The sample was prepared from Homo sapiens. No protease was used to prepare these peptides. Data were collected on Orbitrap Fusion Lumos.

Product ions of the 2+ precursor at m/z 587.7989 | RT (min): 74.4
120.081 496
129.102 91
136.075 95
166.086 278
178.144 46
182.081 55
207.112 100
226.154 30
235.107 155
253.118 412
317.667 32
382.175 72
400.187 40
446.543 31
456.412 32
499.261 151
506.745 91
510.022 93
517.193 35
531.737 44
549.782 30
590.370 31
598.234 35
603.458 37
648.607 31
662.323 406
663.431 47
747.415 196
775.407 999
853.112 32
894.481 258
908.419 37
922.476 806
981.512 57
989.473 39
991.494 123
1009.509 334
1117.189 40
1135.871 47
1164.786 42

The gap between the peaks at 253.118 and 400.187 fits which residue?
The spacing comes out at 147.069. That corresponds to phenylalanine (F), residue mass 147.068.

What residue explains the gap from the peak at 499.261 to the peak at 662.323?
Delta = 163.062; match: tyrosine (Y) (residue mass 163.063).

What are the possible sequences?
RLNDYIFSF
Match confidence: high

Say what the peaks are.
y1: 166.086
y2: 253.118
y3: 400.187
b4: 499.261
b5: 662.323
b6: 775.407
b7: 922.476
b8: 1009.509
y2-18: 235.107
y3-18: 382.175
b8-18: 991.494
a6: 747.415
a7: 894.481
a8: 981.512
imm(F): 120.081
imm(Y): 136.075

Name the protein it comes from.
Arginine--tRNA ligase, cytoplasmic (RARS1, P54136), residues 512 to 520.

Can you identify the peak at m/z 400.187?
The identity of the m/z 400.187 peak is y3: the last 3 residues (FSF), charge 1+.